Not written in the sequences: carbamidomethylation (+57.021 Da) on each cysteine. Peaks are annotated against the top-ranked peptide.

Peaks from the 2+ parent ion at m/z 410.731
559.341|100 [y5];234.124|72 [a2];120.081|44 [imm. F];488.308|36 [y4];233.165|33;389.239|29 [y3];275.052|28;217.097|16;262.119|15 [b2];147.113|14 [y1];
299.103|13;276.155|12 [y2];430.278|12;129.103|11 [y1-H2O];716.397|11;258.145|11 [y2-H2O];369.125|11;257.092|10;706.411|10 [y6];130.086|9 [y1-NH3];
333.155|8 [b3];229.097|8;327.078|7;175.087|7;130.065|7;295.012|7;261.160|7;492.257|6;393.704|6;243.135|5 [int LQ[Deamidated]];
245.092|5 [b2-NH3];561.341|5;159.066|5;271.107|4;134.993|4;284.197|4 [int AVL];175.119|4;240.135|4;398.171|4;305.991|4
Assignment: NFAVLQ[Deamidated]K (confidence 99%)
Molecular formula: C38H61N9O11; Explained intensity: 63%; Protein match: Clustered mitochondria protein homolog (CLUH, O75153); Location: 296-302; Precursor neutral mass: 819.447 Da

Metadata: Sample organism: Homo sapiens. Digestion enzyme: trypsin. The spectra were recorded with HCD fragmentation.